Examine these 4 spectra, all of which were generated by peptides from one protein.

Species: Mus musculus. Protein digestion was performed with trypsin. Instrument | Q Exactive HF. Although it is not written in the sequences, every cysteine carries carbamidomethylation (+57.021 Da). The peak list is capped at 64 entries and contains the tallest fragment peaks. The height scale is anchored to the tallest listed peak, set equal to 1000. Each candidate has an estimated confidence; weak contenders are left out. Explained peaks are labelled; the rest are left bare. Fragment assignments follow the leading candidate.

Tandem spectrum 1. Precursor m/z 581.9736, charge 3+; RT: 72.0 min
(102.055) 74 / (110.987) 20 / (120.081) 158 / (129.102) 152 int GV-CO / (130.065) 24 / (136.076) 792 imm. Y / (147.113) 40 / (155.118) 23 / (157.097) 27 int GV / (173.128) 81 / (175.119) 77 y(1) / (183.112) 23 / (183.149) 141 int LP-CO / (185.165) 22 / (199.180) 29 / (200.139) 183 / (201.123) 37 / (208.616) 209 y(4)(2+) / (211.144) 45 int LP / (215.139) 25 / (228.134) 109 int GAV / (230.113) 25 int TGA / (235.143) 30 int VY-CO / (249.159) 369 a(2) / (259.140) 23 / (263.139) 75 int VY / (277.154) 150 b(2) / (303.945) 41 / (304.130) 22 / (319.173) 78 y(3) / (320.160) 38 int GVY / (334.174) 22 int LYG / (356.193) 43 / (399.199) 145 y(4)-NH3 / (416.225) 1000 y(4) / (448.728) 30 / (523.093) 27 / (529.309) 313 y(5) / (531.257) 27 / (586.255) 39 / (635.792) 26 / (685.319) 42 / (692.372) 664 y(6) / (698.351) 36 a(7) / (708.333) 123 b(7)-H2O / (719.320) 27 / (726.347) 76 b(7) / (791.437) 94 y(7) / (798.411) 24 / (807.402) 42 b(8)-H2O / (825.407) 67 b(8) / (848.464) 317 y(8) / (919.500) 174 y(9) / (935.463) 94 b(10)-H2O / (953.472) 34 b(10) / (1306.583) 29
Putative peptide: YLYGTGAVAGVYLPGSR 99%

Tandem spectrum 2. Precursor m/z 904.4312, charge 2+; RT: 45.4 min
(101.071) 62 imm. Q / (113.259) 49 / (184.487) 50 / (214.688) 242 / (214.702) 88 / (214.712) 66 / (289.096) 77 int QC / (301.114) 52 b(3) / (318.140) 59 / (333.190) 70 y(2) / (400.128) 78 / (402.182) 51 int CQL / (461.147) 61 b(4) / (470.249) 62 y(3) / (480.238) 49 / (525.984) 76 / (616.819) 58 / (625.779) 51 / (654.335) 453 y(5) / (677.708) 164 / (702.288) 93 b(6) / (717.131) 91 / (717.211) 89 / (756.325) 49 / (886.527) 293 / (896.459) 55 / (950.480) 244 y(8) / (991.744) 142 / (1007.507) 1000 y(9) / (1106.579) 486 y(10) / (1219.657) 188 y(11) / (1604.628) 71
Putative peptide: GDQCQLVGPAQPSHWK 99%

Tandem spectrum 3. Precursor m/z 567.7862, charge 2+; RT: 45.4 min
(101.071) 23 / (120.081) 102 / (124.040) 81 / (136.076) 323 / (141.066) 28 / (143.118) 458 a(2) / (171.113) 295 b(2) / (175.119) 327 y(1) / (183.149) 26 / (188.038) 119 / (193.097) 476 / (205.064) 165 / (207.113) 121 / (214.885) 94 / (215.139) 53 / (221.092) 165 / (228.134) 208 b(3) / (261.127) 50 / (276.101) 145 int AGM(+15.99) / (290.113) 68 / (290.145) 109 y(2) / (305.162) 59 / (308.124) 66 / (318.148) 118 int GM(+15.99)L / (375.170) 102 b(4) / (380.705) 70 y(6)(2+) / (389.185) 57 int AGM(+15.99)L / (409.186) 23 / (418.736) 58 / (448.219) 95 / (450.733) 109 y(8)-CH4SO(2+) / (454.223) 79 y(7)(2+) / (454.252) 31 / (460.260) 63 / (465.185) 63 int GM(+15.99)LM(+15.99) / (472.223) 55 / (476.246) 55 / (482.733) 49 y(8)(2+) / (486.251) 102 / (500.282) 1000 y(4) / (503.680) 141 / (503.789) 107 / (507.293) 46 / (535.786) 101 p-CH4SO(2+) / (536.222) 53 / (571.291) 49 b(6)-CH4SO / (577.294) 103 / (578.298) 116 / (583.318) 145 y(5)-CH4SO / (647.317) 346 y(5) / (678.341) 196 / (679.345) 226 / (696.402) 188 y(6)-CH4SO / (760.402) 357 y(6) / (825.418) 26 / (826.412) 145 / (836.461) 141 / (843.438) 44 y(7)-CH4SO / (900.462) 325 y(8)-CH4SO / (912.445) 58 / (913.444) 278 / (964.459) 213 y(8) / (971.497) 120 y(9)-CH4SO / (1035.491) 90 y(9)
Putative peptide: VAGM(+15.99)LM(+15.99)PLDR 99%
Further peaks fit a co-eluting peptide: GYSFTTTAER (2+), giving 221.092 b(2); 308.124 b(3); 476.246 y(4); 577.294 y(5); 678.341 y(6); 912.445 y(8)

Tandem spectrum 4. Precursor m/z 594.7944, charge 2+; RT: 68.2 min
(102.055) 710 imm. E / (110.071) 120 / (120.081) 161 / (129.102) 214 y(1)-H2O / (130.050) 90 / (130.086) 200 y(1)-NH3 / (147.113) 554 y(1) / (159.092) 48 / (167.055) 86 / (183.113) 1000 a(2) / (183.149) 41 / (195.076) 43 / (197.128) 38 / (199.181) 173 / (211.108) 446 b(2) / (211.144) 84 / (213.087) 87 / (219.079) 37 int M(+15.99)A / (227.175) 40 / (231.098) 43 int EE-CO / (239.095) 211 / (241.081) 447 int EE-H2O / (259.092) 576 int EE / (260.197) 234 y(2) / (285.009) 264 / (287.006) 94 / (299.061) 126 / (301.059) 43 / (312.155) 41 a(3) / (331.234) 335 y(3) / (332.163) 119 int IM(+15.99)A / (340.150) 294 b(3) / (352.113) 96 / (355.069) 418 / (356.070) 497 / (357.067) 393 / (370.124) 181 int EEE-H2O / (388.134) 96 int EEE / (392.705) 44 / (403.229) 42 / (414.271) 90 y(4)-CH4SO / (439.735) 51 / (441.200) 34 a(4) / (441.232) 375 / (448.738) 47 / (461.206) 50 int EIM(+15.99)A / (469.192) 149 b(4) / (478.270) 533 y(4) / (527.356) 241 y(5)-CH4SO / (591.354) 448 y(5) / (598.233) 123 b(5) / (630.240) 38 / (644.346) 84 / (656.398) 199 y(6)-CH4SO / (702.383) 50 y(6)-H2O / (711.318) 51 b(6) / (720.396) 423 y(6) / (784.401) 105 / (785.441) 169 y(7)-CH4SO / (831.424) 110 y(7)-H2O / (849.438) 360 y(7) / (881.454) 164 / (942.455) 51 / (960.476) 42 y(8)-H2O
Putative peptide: (-17.03)-QVEEEIM(+15.99)ALK 99%

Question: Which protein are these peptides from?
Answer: Plectin (Plec, Q9QXS1).